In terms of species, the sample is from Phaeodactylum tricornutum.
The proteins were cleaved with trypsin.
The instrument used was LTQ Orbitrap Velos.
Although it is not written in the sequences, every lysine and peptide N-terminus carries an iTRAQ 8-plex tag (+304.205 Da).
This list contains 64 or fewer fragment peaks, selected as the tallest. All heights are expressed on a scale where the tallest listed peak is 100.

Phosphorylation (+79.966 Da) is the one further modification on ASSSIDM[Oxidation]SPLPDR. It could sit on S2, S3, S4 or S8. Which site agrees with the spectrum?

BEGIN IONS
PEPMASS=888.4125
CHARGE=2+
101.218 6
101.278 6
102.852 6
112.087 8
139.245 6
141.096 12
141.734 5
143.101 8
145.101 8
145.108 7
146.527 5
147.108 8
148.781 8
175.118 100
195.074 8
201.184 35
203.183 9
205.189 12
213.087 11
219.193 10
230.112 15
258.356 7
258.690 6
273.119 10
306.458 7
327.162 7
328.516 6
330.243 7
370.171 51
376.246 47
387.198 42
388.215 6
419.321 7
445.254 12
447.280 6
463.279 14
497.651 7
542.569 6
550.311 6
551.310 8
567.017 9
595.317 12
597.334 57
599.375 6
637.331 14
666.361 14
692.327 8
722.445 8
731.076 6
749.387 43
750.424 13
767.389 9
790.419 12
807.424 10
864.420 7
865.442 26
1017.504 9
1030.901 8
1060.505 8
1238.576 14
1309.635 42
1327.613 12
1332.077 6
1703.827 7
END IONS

The assignment to S8 agrees with b4 at 637.331, b5 at 750.424 and b6 at 865.442, while the assignment to S4 does not. Placement on S8 fits b4 at 637.331, b5 at 750.424 and b6 at 865.442; placement on S3 does not. Looking at b2 at 463.279, b4 at 637.331 and b6 at 865.442, the match is with S8, not with S2. S8 carries the modification: ASSSIDM[Oxidation]S[Phospho]PLPDR.

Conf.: near certain, 99%
Identified fragments: y1 = 175.118, y5 = 597.334, y3-17 = 370.171, b1 = 376.246, y3 = 387.198, b6 = 865.442, b2 = 463.279, b4 = 637.331, y6-98 = 666.361, b5 = 750.424, int. PD = 213.087, y2-17 = 273.119, imm R-17 = 112.087, b3 = 550.311